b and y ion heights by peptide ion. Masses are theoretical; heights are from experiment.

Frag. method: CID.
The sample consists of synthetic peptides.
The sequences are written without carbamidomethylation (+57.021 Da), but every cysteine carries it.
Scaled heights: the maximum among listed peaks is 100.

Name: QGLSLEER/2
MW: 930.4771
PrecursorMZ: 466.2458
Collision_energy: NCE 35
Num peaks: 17
175.119 9 y1
186.087 3 b2
273.648 1 y4 2+
299.171 17 b3
304.162 43 y2
317.164 2 y5 2+
373.706 9 y6 2+
386.203 2 b4
402.217 1 y7 2+
433.204 100 y3
499.287 1 b5
546.288 46 y4
628.330 6 b6
633.320 55 y5
746.404 7 y6
757.373 2 b7
803.426 3 y7

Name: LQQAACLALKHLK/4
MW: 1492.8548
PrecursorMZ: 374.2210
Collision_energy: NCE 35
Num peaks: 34
133.090 3 y3 3+
147.113 2 y1
199.132 2 y3 2+
213.483 2 y5 3+
237.162 1 y6 3+
242.150 16 b2
260.197 2 y2
263.179 1 y4 2+
274.857 3 y7 3+
319.721 4 y5 2+
328.200 16 y8 3+
351.879 11 y9 3+
355.240 21 y6 2+
370.208 1 b3
375.558 1 y10 3+
397.256 3 y3
411.782 30 y7 2+
418.245 9 y11 3+
441.246 40 b4
449.924 7 b12 3+
491.797 100 y8 2+
512.283 10 b5
525.351 3 y4
527.315 36 y9 2+
549.310 1 b10 2+
562.834 5 y10 2+
638.435 1 y5
672.313 2 b6
674.382 1 b12 2+
709.472 1 y6
785.397 1 b7
822.556 1 y7
856.435 1 b8
969.519 1 b9

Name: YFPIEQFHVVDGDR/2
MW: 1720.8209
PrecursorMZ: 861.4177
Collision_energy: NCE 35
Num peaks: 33
290.146 1 y2
311.139 2 b2
347.167 8 y3
399.199 1 y7 2+
408.192 1 b3
462.194 3 y4
521.276 1 b4
536.762 1 y9 2+
561.263 6 y5
581.290 1 b9 2+
601.283 3 y10 2+
650.318 1 b5
657.826 1 y11 2+
660.331 5 y6
688.338 1 b11 2+
706.352 100 y12 2+
774.362 1 b13 2+
778.377 1 b6
779.886 5 y13 2+
797.390 12 y7
925.445 2 b7
944.458 6 y8
1062.504 3 b8
1072.517 6 y9
1161.573 6 b9
1201.560 7 y10
1260.641 4 b10
1314.644 1 y11
1375.668 7 b11
1411.696 7 y12
1432.690 1 b12
1547.717 3 b13
1558.765 1 y13

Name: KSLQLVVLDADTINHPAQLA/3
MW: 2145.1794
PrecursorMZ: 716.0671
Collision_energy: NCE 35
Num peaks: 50
203.139 1 y2
216.134 1 b2
229.142 1 b4 2+
318.677 1 y6 2+
329.218 1 b3
331.198 1 y3
335.218 1 b6 2+
402.235 1 y4
432.240 1 y8 2+
441.295 1 b8 2+
457.277 1 b4
482.764 1 y9 2+
498.808 1 b9 2+
499.287 3 y5
534.327 2 b10 2+
540.278 1 y10 2+
570.361 2 b5
575.796 1 y11 2+
591.840 2 b11 2+
633.310 4 y12 2+
636.346 6 y6
642.364 12 b12 2+
669.429 3 b6
689.852 4 y13 2+
698.906 12 b13 2+
739.386 1 y14 2+
750.389 7 y7
755.927 5 b14 2+
768.498 2 b7
824.457 10 b15 2+
845.462 1 y16 2+
863.473 3 y8
881.582 2 b8
908.502 9 b17 2+
909.491 3 y17 2+
964.521 5 y9
972.531 100 b18 2+
996.609 1 b9
1009.549 1 y19 2+
1029.073 2 b19 2+
1067.646 1 b10
1079.548 1 y10
1150.585 1 y11
1182.673 1 b11
1265.612 1 y12
1283.721 1 b12
1378.696 1 y13
1396.805 1 b13
1510.848 1 b14
1647.906 1 b15

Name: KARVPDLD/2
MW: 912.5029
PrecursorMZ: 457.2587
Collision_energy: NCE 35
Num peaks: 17
134.045 2 y1
200.139 1 b2
228.158 1 b4 2+
247.129 27 y2
276.684 1 b5 2+
334.198 65 b6 2+
356.240 5 b3
357.693 1 y6 2+
362.156 1 y3
390.740 100 b7 2+
459.209 1 y4
552.362 3 b5
558.277 4 y5
667.389 50 b6
714.378 7 y6
780.473 7 b7
785.415 30 y7

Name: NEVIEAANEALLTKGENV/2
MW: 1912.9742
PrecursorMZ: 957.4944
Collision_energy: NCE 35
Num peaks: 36
343.161 26 b3
361.172 2 y3
418.193 13 y4
456.245 12 b4
537.295 1 y10 2+
546.288 97 y5
585.288 14 b5
594.317 4 y11 2+
647.336 93 y6
656.325 15 b6
665.354 3 y13 2+
727.362 21 b7
748.901 13 b14 2+
760.420 100 y7
777.412 18 b15 2+
786.417 4 y15 2+
835.952 10 y16 2+
841.933 31 b16 2+
873.504 70 y8
900.473 19 y17 2+
944.541 34 y9
970.448 21 b9
1041.485 47 b10
1073.584 12 y10
1154.569 76 b11
1187.627 39 y11
1258.664 30 y12
1267.653 81 b12
1329.701 29 y13
1368.701 95 b13
1458.743 24 y14
1496.796 31 b14
1553.817 10 b15
1571.828 16 y15
1670.896 3 y16
1682.859 36 b16

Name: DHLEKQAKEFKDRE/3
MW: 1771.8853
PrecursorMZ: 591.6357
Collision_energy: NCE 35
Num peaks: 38
210.098 1 y3 2+
248.114 1 b4 2+
253.093 29 b2
274.145 1 y4 2+
304.162 13 y2
312.161 1 b5 2+
366.177 13 b3
376.190 1 b6 2+
412.201 3 y6 2+
419.188 10 y3
475.756 6 b8 2+
476.248 17 y7 2+
495.220 9 b4
511.767 6 y8 2+
540.278 6 b9 2+
547.283 24 y4
575.796 6 y9 2+
613.812 3 b10 2+
623.315 4 b5
639.844 34 y10 2+
694.352 27 y5
704.365 58 y11 2+
735.373 8 b12 2+
751.373 3 b6
760.907 100 y12 2+
813.423 5 b13 2+
822.410 6 b7
823.394 25 y6
829.436 1 y13 2+
950.505 2 b8
951.489 6 y7
1022.527 2 y8
1079.548 1 b9
1150.585 1 y9
1226.616 1 b10
1278.680 1 y10
1354.711 1 b11
1407.723 1 y11

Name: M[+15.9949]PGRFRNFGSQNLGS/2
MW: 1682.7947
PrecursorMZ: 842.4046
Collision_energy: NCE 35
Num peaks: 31
245.095 1 b2
276.155 1 y3
302.117 1 b3
390.198 2 y4
438.219 2 b7 2+
458.218 3 b4
511.753 4 b8 2+
518.257 4 y5
540.264 6 b9 2+
540.265 6 y10 2+
583.780 3 b10 2+
605.286 3 b5
605.289 3 y6
647.809 6 b11 2+
662.310 3 y7
691.850 8 y12 2+
704.831 12 b12 2+
720.361 100 y13 2+
761.373 13 b13 2+
761.388 13 b6
768.887 14 y14 2+
789.883 32 b14 2+
875.430 3 b7
923.422 6 y9
1022.499 2 b8
1079.520 6 b9
1079.523 6 y10
1166.552 1 b10
1226.591 14 y11
1294.611 1 b11
1408.654 1 b12

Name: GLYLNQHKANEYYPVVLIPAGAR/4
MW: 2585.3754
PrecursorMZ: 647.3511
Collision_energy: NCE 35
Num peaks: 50
236.137 7 y5 2+
246.156 1 y2
292.679 2 y6 2+
303.178 2 y3
334.176 1 b3
342.522 1 b9 3+
349.221 1 y7 2+
374.215 2 y4
380.537 1 b10 3+
398.756 1 y8 2+
423.551 1 b11 3+
447.260 1 b4
448.290 1 y9 2+
471.267 100 y5
477.905 1 b12 3+
496.816 2 y10 2+
513.280 3 b9 2+
532.260 4 b13 3+
561.303 1 b5
570.301 1 b10 2+
578.348 1 y11 2+
584.352 9 y6
597.634 4 b15 3+
630.656 24 b16 3+
633.348 19 y17 3+
659.880 1 y12 2+
697.436 8 y7
706.046 51 b18 3+
714.048 1 y19 3+
716.354 1 b12 2+
724.401 1 y13 2+
738.397 2 b19 3+
751.743 1 y20 3+
781.422 2 y14 2+
796.504 5 y8
797.886 6 b13 2+
804.762 1 b22 3+
843.792 1 y22 3+
846.412 1 b14 2+
895.947 22 b15 2+
949.518 1 y17 2+
954.516 1 b8
992.625 1 y10
1002.023 63 b17 2+
1025.553 1 b9
1058.565 14 b18 2+
1070.568 1 y19 2+
1139.596 1 b10
1265.184 1 y22 2+
1268.638 1 b11

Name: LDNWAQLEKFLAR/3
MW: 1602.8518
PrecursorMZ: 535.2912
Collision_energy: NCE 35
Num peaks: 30
175.119 1 y1
180.124 1 y3 2+
229.118 9 b2
246.156 2 y2
253.658 1 y4 2+
317.705 3 y5 2+
343.161 3 b3
359.240 3 y3
382.227 1 y6 2+
438.769 4 y7 2+
502.798 8 y8 2+
506.309 9 y4
549.783 1 b9 2+
600.278 1 b5
623.317 1 b10 2+
631.356 24 y10 2+
634.404 3 y5
679.859 7 b11 2+
688.378 100 y11 2+
715.377 1 b12 2+
728.336 3 b6
745.891 44 y12 2+
763.446 3 y6
841.420 1 b7
876.530 3 y7
970.463 1 b8
1004.589 1 y8
1075.626 1 y9
1098.558 1 b9
1245.626 1 b10

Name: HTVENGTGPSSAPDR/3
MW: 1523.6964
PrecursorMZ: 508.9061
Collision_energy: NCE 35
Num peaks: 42
175.119 4 y1
194.103 1 y3 2+
229.622 1 y4 2+
234.116 1 b4 2+
239.114 2 b2
273.138 1 y5 2+
290.146 1 y2
291.138 1 b5 2+
319.648 1 b6 2+
338.182 3 b3
365.180 100 y7 2+
370.172 15 b7 2+
387.199 59 y3
393.691 72 y8 2+
398.683 9 b8 2+
444.215 6 y9 2+
447.209 5 b9 2+
458.236 35 y4
467.225 5 b4
490.725 33 b10 2+
529.747 3 y11 2+
534.241 15 b11 2+
545.268 29 y5
569.760 32 b12 2+
581.268 5 b5
594.268 1 y12 2+
632.300 10 y6
638.289 7 b6
643.802 3 y13 2+
675.800 3 b14 2+
729.353 34 y7
739.337 38 b7
786.374 10 y8
796.358 37 b8
887.422 1 y9
893.411 1 b9
944.443 1 y10
980.443 1 b10
1058.486 1 y11
1067.475 1 b11
1138.512 1 b12
1286.597 1 y13

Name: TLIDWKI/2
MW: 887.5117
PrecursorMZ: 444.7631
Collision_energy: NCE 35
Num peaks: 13
132.102 1 y1
215.139 39 b2
260.197 2 y2
281.155 1 y4 2+
328.223 8 b3
337.697 4 y5 2+
379.216 6 b6 2+
394.239 1 y6 2+
561.303 25 y4
629.329 4 b5
674.387 100 y5
757.424 7 b6
787.471 1 y6

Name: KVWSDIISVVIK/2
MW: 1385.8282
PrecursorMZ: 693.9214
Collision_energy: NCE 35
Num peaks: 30
228.171 5 b2
260.197 8 y2
359.265 8 y3
365.200 1 b6 2+
386.271 2 y7 2+
414.250 5 b3
421.742 1 b7 2+
443.784 1 y8 2+
458.334 5 y4
465.258 1 b8 2+
487.300 1 y9 2+
501.282 3 b4
545.366 17 y5
564.327 3 b10 2+
580.340 3 y10 2+
616.309 12 b5
620.869 2 b11 2+
629.874 1 y11 2+
658.450 18 y6
729.393 8 b6
771.534 19 y7
842.477 10 b7
886.561 18 y8
929.509 5 b8
973.593 40 y9
1028.578 17 b9
1127.646 24 b10
1159.672 100 y10
1240.730 13 b11
1258.741 40 y11

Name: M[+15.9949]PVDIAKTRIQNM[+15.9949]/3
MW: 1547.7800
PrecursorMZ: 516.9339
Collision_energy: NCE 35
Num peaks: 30
166.053 11 y1
245.095 7 b2
280.096 13 y2
339.174 1 y5 2+
344.164 6 b3
386.207 6 b7 2+
389.697 3 y6 2+
408.155 4 y3
436.731 4 b8 2+
453.745 19 y7 2+
459.191 23 b4
489.263 67 y8 2+
521.239 2 y4
545.805 34 y9 2+
571.324 11 b10 2+
572.275 7 b5
603.319 37 y10 2+
635.353 13 b11 2+
643.312 9 b6
652.853 44 y11 2+
677.340 6 y5
692.374 46 b12 2+
701.380 100 y12 2+
771.407 4 b7
778.388 12 y6
872.455 1 b8
906.483 2 y7
977.520 1 y8
1090.604 1 y9
1141.640 1 b10